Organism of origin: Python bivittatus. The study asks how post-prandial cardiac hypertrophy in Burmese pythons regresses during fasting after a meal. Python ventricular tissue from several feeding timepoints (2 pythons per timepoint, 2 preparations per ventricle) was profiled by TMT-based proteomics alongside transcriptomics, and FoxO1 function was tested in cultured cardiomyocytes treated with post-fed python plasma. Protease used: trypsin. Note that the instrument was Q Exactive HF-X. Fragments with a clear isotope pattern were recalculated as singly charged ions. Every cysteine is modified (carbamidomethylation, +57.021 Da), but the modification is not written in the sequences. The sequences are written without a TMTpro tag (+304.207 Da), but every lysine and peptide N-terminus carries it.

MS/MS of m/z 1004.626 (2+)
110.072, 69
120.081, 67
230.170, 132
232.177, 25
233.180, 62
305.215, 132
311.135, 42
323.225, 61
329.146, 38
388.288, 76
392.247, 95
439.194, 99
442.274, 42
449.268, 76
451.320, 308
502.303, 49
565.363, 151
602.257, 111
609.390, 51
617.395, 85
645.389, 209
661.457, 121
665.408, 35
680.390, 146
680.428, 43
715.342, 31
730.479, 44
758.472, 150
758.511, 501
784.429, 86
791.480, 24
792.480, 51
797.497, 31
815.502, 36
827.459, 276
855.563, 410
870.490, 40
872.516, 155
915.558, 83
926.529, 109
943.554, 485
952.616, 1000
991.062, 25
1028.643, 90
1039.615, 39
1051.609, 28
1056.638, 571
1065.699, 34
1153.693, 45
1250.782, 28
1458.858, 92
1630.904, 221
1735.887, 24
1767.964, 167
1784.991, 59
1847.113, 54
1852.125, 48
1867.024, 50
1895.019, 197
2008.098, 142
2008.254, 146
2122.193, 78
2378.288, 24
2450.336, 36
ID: SGPVIGGALPPPPIK
ID confidence: very high, 99%
Monoisotopic mass: 2007.2378 Da; Backbone bonds with an ion: 12 of 14; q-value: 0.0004; Source protein: YTH domain-containing family protein (YTHDF1, A0A9F2PLT0); Protein's organism: Python bivittatus; Neutral mass: 2007.237 Da; Residues the ladder does not order: P3-V4, P13-I14
Ion assignments:
- 305.22: whole tag
- 392.25: b1
- 449.27: b2
- 451.32: y1
- 502.30: int PPPPI
- 617.40: a4
- 645.39: b4
- 661.46: y3
- 730.48: a5
- 758.47: b5
- 758.51: y4
- 815.50: b6
- 855.56: y5
- 872.52: b7
- 915.56: a8
- 943.55: b8
- 952.62: y6
- 1028.64: a9
- 1056.64: b9
- 1065.70: y7
- 1153.69: b10
- 1250.78: y10
- 2008.25: precursor